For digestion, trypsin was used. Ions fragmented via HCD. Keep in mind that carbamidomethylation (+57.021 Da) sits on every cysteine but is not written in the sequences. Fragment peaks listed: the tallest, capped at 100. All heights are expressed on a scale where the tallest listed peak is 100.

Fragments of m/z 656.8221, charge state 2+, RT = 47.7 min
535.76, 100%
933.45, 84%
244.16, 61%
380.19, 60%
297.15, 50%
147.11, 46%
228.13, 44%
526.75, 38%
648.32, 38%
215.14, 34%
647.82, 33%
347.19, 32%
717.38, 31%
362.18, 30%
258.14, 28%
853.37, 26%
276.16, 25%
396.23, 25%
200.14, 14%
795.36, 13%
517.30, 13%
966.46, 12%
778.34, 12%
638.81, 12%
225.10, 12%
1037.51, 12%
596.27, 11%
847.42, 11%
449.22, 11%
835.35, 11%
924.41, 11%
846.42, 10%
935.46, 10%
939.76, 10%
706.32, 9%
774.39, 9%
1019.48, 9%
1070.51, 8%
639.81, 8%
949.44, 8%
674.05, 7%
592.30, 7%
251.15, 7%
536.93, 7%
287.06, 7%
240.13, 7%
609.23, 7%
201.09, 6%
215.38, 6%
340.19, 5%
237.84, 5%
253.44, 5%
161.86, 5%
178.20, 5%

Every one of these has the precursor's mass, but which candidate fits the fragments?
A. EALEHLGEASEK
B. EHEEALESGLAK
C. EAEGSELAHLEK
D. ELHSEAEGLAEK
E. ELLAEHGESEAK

Result: D, ELHSEAEGLAEK.

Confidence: 0.99
Fragment ions:
147.11	y1
276.16	y2
347.19	y3
517.30	y5
717.38	y7
846.42	y8
933.45	y9
1070.51	y10
535.76	y10++
592.30	y11++
380.19	b3
596.27	b5
853.37	b8
966.46	b9
1037.51	b10
258.14	y2-H2O
526.75	y10-H2O++
362.18	b3-H2O
449.22	b4-H2O
778.34	b7-H2O
835.35	b8-H2O
1019.48	b10-H2O
215.14	a2
647.82	precursor-H2O++
648.32	precursor-NH3++
201.09	int. EA
225.10	int. HS
251.15	int. LH